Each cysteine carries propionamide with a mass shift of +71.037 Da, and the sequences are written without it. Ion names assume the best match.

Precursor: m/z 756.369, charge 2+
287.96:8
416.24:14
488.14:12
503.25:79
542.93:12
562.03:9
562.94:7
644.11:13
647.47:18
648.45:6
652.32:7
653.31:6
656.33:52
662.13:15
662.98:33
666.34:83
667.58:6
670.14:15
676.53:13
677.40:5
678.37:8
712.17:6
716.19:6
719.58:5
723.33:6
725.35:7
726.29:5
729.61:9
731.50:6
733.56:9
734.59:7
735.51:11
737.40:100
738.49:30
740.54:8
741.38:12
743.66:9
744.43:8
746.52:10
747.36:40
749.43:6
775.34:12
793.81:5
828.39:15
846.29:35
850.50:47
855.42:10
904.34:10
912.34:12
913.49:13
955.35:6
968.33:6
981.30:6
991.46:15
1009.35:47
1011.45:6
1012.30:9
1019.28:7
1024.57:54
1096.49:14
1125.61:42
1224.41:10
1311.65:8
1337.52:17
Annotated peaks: 737.40 [y6], 666.34 [y5], 503.25 [y4], 1024.57 [y8], 656.33 [y10(2+)], 850.50 [y7], 1009.35 [b8], 1125.61 [y9], 747.36 [prec-H2O(2+)], 846.29 [b7], 738.49 [y6 M+1], 647.47 [y10-H2O(2+)], 1337.52 [b11], 991.46 [b8-H2O], 662.13 [b5], 828.39 [b7-H2O], 1096.49 [b9], 416.24 [y3], 644.11 [b5-H2O], 488.14 [b4], 775.34 [b6], 1224.41 [b10], 1311.65 [y10]
Plausible peptides:
  GE(+14.02)WTCIAYSQLR [probable, 90%]
Modifications: methylation on E2
Intensity explained: 68%
Cleavages seen: 10 of 11
Protein match: Fibronectin (FN1, P02751)
Location: 504-515
Precursor neutral mass: 1510.723 Da
Order not fixed by the main ion series: G1-E2

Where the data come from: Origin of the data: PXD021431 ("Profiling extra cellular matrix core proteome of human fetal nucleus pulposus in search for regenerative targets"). Taxon: Homo sapiens. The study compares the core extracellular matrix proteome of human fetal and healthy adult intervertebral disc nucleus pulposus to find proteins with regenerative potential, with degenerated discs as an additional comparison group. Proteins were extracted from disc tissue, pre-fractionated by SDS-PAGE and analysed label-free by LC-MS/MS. Conditions of this sample: material: nucleus pulposus tissue; extract: total protein (RIPA and 2% SDS), SDS-PAGE pre-fractionated. Proteins were cut into peptides with trypsin. These are CID spectra acquired on LTQ Orbitrap Velos. Fragment tolerance: 0.5 m/z.